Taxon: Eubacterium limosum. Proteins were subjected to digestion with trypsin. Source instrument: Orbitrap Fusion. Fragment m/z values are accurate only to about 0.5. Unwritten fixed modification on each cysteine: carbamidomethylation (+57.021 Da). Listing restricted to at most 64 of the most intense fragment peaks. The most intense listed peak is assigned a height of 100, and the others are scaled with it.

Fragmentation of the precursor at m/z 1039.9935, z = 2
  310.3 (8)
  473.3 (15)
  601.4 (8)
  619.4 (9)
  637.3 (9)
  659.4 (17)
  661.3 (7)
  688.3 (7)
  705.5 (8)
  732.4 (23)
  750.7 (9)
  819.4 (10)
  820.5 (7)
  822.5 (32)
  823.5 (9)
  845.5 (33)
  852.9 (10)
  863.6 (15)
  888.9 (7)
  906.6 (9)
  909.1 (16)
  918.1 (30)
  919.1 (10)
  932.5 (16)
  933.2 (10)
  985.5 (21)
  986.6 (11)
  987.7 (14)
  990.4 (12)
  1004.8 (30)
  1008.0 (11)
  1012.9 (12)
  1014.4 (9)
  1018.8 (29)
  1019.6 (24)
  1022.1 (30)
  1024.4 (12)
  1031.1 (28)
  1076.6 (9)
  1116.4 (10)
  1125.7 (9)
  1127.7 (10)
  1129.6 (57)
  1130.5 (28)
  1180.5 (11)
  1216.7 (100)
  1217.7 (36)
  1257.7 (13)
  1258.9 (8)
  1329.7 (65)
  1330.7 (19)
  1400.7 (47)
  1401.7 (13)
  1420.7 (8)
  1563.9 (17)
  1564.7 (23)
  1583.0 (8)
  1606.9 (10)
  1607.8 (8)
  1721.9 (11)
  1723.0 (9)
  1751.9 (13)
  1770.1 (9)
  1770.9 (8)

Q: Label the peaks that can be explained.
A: y2 (310.3), y3 (473.3), y5 (659.4), b6-H2O (661.3), b7-H2O (732.4), y6 (822.5), y6 M+1 (823.5), b8-H2O (845.5), b8 (863.6), y16^2+ (918.1), y7 (985.5), y7 M+1 (986.6), precursor-H2O^2+ (1031.1), b11-H2O (1076.6), y9 (1129.6), y9 M+1 (1130.5), y10 (1216.7), y10 M+1 (1217.7), b12 (1257.7), b12 M+1 (1258.9), y11 (1329.7), y11 M+1 (1330.7), y12 (1400.7), y12 M+1 (1401.7), b13 (1420.7), y13 (1563.9), b15 (1606.9), b15 M+1 (1607.8), y15 (1721.9), y15 M+1 (1723.0), b16-H2O (1751.9)

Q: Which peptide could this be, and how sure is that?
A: IMLGTYALSSGYYDAYYK
Assignment confidence: 0.99

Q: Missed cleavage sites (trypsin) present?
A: No, none.

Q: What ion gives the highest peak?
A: m/z 1216.7 is due to y10, that is, the last 10 residues (SSGYYDAYYK), charge 1+.

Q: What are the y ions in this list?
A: y2, y3, y5, y6, y7, y9, y10, y11, y12, y13, y15 and y16.